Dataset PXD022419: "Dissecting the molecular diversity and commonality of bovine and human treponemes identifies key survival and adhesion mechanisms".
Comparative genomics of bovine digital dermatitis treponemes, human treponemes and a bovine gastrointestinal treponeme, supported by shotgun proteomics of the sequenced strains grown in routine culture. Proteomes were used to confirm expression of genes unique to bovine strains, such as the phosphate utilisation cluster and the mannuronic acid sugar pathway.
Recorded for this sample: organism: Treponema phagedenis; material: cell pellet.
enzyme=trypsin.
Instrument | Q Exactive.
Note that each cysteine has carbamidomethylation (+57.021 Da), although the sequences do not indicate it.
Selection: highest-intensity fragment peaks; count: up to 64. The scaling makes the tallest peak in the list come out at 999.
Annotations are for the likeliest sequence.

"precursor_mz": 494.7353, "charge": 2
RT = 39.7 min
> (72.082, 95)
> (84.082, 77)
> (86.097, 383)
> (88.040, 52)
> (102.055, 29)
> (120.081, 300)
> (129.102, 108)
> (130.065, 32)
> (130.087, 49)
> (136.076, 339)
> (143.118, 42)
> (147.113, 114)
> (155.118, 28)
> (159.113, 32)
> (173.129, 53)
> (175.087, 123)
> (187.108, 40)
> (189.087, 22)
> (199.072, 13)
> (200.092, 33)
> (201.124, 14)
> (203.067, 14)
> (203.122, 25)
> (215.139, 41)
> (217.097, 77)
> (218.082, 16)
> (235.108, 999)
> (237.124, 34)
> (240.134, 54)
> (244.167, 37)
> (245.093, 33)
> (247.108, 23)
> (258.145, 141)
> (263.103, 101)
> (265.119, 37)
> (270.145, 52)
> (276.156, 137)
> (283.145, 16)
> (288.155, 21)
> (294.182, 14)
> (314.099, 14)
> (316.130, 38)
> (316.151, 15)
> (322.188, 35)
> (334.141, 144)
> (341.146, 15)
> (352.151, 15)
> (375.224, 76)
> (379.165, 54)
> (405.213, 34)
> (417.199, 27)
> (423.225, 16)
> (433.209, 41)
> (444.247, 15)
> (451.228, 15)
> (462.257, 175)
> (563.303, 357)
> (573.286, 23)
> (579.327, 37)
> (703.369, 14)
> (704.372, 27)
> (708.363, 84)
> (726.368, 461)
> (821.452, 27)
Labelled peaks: y1 +K = 147.113, y2 +E = 276.156, y3 +V = 375.224, y4 +S = 462.257, y5 +T = 563.303, y6 +Y = 726.368, b2 +DF = 263.103, y1-H2O = 129.102, y1-NH3 = 130.087, y2-H2O = 258.145, y4-H2O = 444.247, y6-H2O = 708.363, b2-H2O = 245.093, a1 = 88.040, a2 = 235.108, SV-CO internal = 159.113, SV internal = 187.108, TS internal = 189.087, YT-CO internal = 237.124, YT-H2O internal = 247.108, YT internal = 265.119, TSV-H2O internal = 270.145, TSV internal = 288.155, SVE internal = 316.151, YTS-H2O internal = 334.141, YTS internal = 352.151, TSVE internal = 417.199, Imm-V = 72.082, Imm-K-NH3 = 84.082, Imm-E = 102.055, Imm-F = 120.081, Imm-Y = 136.076
Suggested sequence: DFYTSVEK
Estimated confidence: very strong, 99%
Runners-up: none in contention
Chemical formula: C45H65N9O16; Matched intensity: 75%; Backbone bonds with an ion: 6 of 7; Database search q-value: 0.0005; Observed mass: 987.456 Da; Order not fixed by the main ion series: D1-F2